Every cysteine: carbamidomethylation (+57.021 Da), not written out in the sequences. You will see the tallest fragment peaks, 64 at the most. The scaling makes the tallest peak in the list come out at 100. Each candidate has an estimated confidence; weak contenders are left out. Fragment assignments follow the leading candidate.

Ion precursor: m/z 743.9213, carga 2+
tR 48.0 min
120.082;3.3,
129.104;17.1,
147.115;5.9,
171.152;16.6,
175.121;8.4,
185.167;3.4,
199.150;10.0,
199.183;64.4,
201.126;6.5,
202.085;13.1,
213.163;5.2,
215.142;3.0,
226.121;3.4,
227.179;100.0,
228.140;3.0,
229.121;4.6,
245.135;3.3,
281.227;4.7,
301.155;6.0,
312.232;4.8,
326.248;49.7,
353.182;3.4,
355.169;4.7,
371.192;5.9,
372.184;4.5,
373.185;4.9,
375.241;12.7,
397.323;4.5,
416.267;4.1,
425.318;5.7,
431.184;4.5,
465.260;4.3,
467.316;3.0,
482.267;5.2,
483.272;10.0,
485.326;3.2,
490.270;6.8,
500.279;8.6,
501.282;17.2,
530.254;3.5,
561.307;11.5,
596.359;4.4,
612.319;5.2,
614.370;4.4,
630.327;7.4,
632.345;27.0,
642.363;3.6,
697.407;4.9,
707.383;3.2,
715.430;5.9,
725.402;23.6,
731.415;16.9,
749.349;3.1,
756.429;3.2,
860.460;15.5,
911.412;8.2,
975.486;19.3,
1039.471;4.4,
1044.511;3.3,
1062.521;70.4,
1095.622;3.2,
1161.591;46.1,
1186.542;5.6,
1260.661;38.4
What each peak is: y1+ +R (175.121), y3+ +TV (375.241), y4+ +D (490.270), y5+ +A (561.307), y6+ +A (632.345), y7+ +V (731.415), y8+ +E (860.460), y9+ +D (975.486), y10+ +S (1062.521), y11+ +V (1161.591), y12+ +V (1260.661), b2+ +II (227.179), b3+ +V (326.248), b4+ +V (425.318), b7+ +SDE (756.429), y10-H2O+ (1044.511), a2+ (199.183), a4+ (397.323), internal IV-CO (185.167), internal TV (201.126), internal IV (213.163), internal EV (229.121), internal IVV (312.232), internal VSDE (431.184)
Best candidate: IIVVSDEVAADTVR
Posterior probability: 99%
Modified residues: none | Formula: C64H111N17O23 | Calculated monoisotopic mass: 1485.8039 Da | Share of listed intensity explained: 67% | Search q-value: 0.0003 | Organism: Brochothrix thermosphacta | Observed mass: 1485.828 Da

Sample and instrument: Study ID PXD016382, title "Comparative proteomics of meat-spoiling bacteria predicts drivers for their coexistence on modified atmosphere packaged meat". Sample details: material: bacterial cells; medium: meat simulation medium; time: exponential growth phase. The protease here was trypsin. Measured on Q Exactive HF-X (HCD).